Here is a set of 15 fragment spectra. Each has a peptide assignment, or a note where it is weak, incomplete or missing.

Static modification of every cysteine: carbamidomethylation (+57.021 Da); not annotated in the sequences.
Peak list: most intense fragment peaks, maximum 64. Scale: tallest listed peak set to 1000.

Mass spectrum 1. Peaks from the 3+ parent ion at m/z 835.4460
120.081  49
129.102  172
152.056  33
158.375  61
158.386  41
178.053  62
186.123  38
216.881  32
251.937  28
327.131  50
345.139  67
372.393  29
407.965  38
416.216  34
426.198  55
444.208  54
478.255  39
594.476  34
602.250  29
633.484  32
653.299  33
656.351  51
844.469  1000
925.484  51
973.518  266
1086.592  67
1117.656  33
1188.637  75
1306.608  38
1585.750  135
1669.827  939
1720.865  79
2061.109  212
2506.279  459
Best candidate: ETNVVLKPGMTFTIEPMVNAGKK (90%)
Error: -0.7 ppm; Matched intensity: 50%; Cleavages seen: 7 of 22; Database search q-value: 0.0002; Residues whose order the peaks leave open: E1-N3, V5-L6, P8-T13, P16-K23
Marked peaks: 120.081 imm F; 129.102 y1-H2O; 186.123 GK internal; 327.131 b3-H2O; 345.139 b3; 426.198 b4-H2O; 444.208 b4; 478.255 y9-H2O 2+; 656.351 b6; 844.469 y8; 973.518 y9; 1086.592 y10; 1720.865 y16; 2061.109 y19

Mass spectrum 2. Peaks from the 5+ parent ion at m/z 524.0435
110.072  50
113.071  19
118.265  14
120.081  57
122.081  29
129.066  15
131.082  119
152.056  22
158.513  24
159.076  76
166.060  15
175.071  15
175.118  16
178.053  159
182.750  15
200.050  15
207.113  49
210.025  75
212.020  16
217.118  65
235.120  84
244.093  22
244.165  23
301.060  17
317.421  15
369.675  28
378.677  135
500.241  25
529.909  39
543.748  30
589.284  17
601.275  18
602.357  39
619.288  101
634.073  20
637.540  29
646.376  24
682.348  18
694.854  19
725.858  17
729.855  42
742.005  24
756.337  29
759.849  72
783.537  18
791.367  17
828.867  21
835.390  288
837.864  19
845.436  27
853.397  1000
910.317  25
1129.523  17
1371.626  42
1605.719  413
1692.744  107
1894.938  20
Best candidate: ASSFNTERVDHIYQDPHTCNPK (90%)
Error: -0.5 ppm; Matched intensity: 56%; Cleavages seen: 6 of 21; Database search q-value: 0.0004; Residues whose order the peaks leave open: A1-S2, S3-F4, N5-D15, T18-N20, P21-K22
Marked peaks: 110.072 imm H; 120.081 imm F; 131.082 a2; 159.076 b2; 175.071 SS internal; 235.120 PH internal; 244.093 QD internal; 244.165 y2; 369.675 y6-H2O 2+; 378.677 y6 2+; 500.241 ERVD internal; 601.275 y5-H2O; 619.288 y5; 742.005 y18 3+; 756.337 y6; 835.390 y7-H2O; 853.397 y7

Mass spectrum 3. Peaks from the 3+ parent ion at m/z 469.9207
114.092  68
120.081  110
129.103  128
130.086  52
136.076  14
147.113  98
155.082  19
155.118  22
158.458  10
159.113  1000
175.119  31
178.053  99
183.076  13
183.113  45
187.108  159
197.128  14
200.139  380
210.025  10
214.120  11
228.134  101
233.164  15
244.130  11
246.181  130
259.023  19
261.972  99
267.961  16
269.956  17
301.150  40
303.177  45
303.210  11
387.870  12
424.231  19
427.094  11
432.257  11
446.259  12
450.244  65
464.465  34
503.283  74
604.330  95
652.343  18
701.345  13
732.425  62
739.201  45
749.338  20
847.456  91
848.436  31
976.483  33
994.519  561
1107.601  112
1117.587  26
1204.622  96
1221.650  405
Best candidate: SVNIFDKTGAEVK (99%)
Error: -0.2 ppm; Matched intensity: 81%; Cleavages seen: 10 of 12; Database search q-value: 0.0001; Residues whose order the peaks leave open: S1-V2, A10-E11
Marked peaks: 120.081 imm F; 129.103 y1-H2O; 130.086 y1-NH3; 147.113 y1; 159.113 a2; 187.108 b2; 200.139 NI-CO internal; 214.120 VN internal; 228.134 NI internal; 244.130 DK internal; 246.181 y2; 301.150 b3; 424.231 y8 2+; 446.259 y4; 503.283 y5; 604.330 y6; 652.343 y12-NH3 2+; 732.425 y7; 847.456 y8; 994.519 y9; 1107.601 y10; 1204.622 y11-NH3; 1221.650 y11

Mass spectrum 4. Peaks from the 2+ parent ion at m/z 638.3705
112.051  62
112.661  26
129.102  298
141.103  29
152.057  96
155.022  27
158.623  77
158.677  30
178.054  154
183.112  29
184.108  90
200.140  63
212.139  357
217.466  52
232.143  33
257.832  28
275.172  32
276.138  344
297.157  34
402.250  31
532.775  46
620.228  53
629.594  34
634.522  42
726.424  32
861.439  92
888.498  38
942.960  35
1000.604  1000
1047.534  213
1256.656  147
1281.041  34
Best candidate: M(+15.99)KPTTISLLQK (90%)
Error: -0.3 ppm; Matched intensity: 57%; Cleavages seen: 3 of 10; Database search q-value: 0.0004; Residues whose order the peaks leave open: M1-K2, P3-L8, Q10-K11
Marked peaks: 129.102 y1-H2O; 212.139 b2-CH4SO; 275.172 y2; 276.138 b2; 888.498 b8; 1000.604 y9

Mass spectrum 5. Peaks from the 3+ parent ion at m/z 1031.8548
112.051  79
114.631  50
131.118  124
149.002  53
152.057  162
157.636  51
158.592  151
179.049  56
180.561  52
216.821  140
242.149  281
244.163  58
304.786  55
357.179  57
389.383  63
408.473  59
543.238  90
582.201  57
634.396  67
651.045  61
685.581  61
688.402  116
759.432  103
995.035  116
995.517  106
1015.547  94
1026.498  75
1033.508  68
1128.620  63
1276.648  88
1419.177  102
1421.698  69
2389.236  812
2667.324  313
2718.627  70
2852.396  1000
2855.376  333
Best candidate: IQDADYATEVSNMSKAQIIQQAGNSVLAK (90%)
Error: -0.7 ppm; Matched intensity: 34%; Cleavages seen: 7 of 28; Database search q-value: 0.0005; Residues whose order the peaks leave open: I1-Q2, A4-D5, Y6-I18, G23-K29
Marked peaks: 242.149 b2; 357.179 b3; 543.238 b5; 688.402 y7; 759.432 y8; 1015.547 y10; 1128.620 y11; 2852.396 y27

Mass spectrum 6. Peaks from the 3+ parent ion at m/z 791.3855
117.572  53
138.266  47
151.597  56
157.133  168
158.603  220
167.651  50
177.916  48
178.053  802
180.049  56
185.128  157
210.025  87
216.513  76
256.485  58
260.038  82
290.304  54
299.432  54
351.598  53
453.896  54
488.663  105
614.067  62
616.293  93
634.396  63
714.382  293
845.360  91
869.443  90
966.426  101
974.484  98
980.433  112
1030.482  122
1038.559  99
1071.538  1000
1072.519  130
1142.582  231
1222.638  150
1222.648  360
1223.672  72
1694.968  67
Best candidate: AIQKELGEMDDAPDENEALKR (90%)
Error: +0.9 ppm; Matched intensity: 36%; Cleavages seen: 7 of 20; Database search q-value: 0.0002; Residues whose order the peaks leave open: A1-I2, E5-L6, G7-D11, D14-R21
Marked peaks: 157.133 a2; 185.128 b2; 845.360 y15 2+; 966.426 y17 2+; 974.484 y8; 1030.482 y18 2+; 1071.538 y9; 1142.582 y10

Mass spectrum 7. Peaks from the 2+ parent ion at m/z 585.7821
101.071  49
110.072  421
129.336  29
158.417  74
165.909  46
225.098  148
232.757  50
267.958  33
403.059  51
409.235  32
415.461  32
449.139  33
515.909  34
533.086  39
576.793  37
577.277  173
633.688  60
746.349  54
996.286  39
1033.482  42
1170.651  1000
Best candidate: HSLSPEMQNK (90%)
Error: -0.2 ppm; Matched intensity: 36%; Cleavages seen: 3 of 9; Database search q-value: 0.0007; Residues whose order the peaks leave open: L3-S4, P5-K10
Marked peaks: 101.071 imm Q; 110.072 imm H; 225.098 b2; 577.277 parent-NH3 2+; 746.349 y6; 1033.482 y9

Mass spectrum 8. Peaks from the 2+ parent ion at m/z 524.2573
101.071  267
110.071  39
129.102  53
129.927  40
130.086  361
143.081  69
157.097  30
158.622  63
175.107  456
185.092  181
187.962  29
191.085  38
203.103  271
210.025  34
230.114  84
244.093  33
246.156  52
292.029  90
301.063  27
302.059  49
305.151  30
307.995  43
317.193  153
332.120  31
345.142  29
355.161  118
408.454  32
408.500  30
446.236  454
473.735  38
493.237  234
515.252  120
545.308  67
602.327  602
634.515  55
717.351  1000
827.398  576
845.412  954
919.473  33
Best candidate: TTQDGVEAAR (99%)
Error: +0.8 ppm; Matched intensity: 80%; Cleavages seen: 8 of 9; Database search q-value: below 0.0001; Residues whose order the peaks leave open: A9-R10
Marked peaks: 101.071 imm Q; 129.102 GV-CO internal; 143.081 AA internal; 157.097 GV internal; 175.107 a2; 185.092 b2-H2O; 203.103 b2; 230.114 TQ internal; 244.093 QD internal; 246.156 y2; 317.193 y3; 345.142 TQD internal; 446.236 y4; 473.735 y9 2+; 515.252 parent-H2O 2+; 545.308 y5; 602.327 y6; 717.351 y7; 827.398 y8-H2O; 845.412 y8

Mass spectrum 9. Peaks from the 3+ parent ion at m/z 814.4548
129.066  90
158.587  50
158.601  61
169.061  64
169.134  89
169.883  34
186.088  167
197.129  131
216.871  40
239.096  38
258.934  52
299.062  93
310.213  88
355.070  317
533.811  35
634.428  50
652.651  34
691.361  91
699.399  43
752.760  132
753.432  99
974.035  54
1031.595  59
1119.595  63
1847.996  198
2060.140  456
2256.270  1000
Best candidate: GQPVLVGTISIEKSELVSNELTK (90%)
Error: +0.0 ppm; Matched intensity: 70%; Cleavages seen: 6 of 22; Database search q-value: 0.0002; Residues whose order the peaks leave open: G1-Q2, P3-V4, G7-K13, S14-V17, S18-K23
Marked peaks: 169.061 b2-NH3; 169.134 PV-CO internal; 186.088 b2; 197.129 PV internal; 310.213 PVL internal; 691.361 y6; 752.760 y21 3+; 974.035 y18 2+; 1119.595 y10; 1847.996 y17; 2060.140 y19; 2256.270 y21

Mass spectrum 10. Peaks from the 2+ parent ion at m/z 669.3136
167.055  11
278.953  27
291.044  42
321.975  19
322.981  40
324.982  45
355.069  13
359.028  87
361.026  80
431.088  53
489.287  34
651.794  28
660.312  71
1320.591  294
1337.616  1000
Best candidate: QYQNAEDTRGR (60%); none of these (40%)
Marked peaks: 489.287 y4; 660.312 parent-H2O 2+; 1337.616 parent

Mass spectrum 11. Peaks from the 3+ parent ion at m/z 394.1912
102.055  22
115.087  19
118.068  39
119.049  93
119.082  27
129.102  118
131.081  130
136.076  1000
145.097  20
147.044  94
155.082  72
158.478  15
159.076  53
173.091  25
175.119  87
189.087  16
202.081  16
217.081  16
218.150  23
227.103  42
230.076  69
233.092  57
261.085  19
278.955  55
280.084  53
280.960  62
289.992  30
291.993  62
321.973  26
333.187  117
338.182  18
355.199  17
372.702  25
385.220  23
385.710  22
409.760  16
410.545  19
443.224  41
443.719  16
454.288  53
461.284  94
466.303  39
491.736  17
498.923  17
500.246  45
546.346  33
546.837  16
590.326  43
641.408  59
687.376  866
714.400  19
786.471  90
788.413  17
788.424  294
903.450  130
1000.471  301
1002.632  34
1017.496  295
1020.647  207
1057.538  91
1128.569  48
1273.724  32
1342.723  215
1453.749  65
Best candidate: YNDTPEKASR (99%)
Error: -0.2 ppm; Matched intensity: 65%; Cleavages seen: 8 of 9; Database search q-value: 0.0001; Residues whose order the peaks leave open: A8-S9
Marked peaks: 102.055 imm E; 131.081 AS-CO internal; 136.076 imm Y; 159.076 AS internal; 175.119 y1; 189.087 DT-CO internal; 202.081 ND-CO internal; 217.081 DT internal; 227.103 PE internal; 230.076 ND internal; 261.085 b2-NH3; 333.187 y3; 355.199 PEK internal; 385.710 y7-H2O 2+; 443.224 y8-H2O 2+; 443.719 y8-NH3 2+; 461.284 y4; 500.246 y9-H2O 2+; 590.326 y5; 687.376 y6; 788.424 y7; 903.450 y8; 1000.471 y9-NH3; 1017.496 y9

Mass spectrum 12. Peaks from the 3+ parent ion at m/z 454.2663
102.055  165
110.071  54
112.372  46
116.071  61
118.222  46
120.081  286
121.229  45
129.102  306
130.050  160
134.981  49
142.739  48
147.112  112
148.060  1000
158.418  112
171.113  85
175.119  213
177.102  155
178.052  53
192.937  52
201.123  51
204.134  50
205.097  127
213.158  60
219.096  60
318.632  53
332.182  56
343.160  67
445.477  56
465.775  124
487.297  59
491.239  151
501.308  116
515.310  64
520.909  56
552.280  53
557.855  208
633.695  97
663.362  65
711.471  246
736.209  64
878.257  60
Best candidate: GFIKQEKVVLAE (90%)
Error: +0.6 ppm; Matched intensity: 45%; Cleavages seen: 5 of 11; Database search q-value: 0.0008; Residues whose order the peaks leave open: G1-F2, I3-V8
Marked peaks: 102.055 imm E; 120.081 imm F; 130.050 y1-H2O; 148.060 y1; 177.102 a2; 205.097 b2; 213.158 VL internal; 219.096 y2; 332.182 y3; 465.775 b8 2+; 515.310 b9 2+

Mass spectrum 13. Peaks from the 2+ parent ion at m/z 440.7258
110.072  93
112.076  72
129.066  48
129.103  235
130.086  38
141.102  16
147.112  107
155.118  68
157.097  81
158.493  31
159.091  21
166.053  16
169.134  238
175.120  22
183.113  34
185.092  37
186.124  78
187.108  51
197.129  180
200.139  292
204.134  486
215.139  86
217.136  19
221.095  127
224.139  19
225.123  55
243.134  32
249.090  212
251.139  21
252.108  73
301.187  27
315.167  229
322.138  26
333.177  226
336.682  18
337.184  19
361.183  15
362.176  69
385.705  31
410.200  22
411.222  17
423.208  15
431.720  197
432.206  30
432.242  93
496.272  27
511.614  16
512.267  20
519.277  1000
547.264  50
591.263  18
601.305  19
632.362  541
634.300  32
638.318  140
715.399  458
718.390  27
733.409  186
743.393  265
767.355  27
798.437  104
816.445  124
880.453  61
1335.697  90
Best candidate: M(+15.99)TISVEGK (99%)
Error: -0.1 ppm; Matched intensity: 65%; Cleavages seen: 7 of 7; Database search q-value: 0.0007; Residues whose order the peaks leave open: none
Marked peaks: 129.103 y1-H2O; 130.086 y1-NH3; 147.112 y1; 185.092 b2-CH4SO; 186.124 y2-H2O; 187.108 y2-NH3; 197.129 TI-H2O internal; 204.134 y2; 215.139 TI internal; 221.095 a2; 249.090 b2; 251.139 y5-H2O 2+; 315.167 y3-H2O; 333.177 y3; 362.176 b3; 431.720 parent-H2O 2+; 432.242 y4; 519.277 y5; 632.362 y6; 715.399 y7-H2O; 733.409 y7

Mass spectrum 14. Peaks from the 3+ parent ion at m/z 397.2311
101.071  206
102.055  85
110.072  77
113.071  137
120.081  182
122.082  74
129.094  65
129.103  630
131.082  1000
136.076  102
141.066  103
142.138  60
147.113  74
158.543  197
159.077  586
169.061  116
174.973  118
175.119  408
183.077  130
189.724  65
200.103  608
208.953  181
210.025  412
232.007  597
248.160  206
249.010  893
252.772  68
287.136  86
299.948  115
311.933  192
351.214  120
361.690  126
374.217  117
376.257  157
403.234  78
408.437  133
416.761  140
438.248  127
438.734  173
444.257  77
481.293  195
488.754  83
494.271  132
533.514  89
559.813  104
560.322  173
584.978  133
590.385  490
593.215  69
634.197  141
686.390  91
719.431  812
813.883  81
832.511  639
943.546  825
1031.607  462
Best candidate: ASAQLETIKTK (99%)
Error: +0.1 ppm; Matched intensity: 53%; Cleavages seen: 7 of 10; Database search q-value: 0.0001; Residues whose order the peaks leave open: A1-S2, A3-Q4, T7-I8
Marked peaks: 101.071 imm Q; 102.055 imm E; 129.103 y1-H2O; 131.082 a2; 141.066 b2-H2O; 147.113 y1; 159.077 b2; 200.103 AQ internal; 248.160 y2; 287.136 SAQ internal; 351.214 y6-H2O 2+; 376.257 y3; 416.761 y7 2+; 590.385 y5; 719.431 y6; 832.511 y7; 943.546 y8-NH3; 1031.607 y9

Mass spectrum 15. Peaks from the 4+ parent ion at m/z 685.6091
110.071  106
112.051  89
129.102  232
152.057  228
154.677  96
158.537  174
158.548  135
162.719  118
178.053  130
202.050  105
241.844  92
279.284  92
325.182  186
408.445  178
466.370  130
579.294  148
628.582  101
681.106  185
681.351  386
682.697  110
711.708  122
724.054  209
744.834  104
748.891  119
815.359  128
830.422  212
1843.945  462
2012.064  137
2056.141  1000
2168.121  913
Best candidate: QAGIAMPQVAIYHAPDINAFATGARR (60%); none of these (40%)
Marked peaks: 110.071 imm H; 681.106 parent-H2O 4+; 681.351 parent-NH3 4+; 748.891 y14 2+; 830.422 y15 2+; 1843.945 y17; 2168.121 y20

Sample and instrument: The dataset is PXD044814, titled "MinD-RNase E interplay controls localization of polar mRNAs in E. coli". The sample comes from Escherichia coli. Proteins were digested with trypsin. The instrument in this experiment was Q Exactive Plus. Fragment peaks have been charge-reduced to 1+ wherever their charge could be determined.